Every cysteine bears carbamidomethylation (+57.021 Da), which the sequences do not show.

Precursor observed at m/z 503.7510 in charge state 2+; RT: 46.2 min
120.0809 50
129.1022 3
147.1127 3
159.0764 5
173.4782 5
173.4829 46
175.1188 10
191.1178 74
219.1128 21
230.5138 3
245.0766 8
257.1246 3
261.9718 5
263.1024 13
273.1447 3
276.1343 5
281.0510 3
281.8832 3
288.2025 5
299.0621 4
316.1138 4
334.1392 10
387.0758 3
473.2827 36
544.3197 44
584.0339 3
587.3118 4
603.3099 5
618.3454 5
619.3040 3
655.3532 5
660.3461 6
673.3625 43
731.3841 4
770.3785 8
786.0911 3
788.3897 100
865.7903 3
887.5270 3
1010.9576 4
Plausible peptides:
* AFDEAGQLR (almost certain, 99%)
Modified residues: none
Molecular formula: C43H67N13O15
Monoisotopic mass: 1005.4880 Da
Explained intensity: 76%
Bond coverage: 6 of 8
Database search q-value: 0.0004
Protein: Phytanoyl-CoA dioxygenase (CHLRE_16g673281v5, A8J3C7)
Protein positions: 93-101
Species: Chlamydomonas reinhardtii
Observed mass: 1005.487 Da
Annotation: 120.08 = immonium F; 175.12 = y1; 191.12 = a2; 219.11 = b2; 245.08 = internal DE; 257.12 = internal AGQ; 263.10 = internal FD; 288.20 = y2; 316.11 = internal DEA; 334.14 = b3; 473.28 = y4; 544.32 = y5; 655.35 = y6-H2O; 673.36 = y6; 770.38 = y7-H2O; 788.39 = y7

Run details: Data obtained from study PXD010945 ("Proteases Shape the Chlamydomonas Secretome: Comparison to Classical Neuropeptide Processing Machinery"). Species: Chlamydomonas reinhardtii. Recorded for this sample: material: soluble secretome of mating gametes; extract: SDS-PAGE gel slice, tryptic digest. The enzyme used for digestion was trypsin. Peptides were fragmented with HCD and the spectra were recorded on Orbitrap Fusion.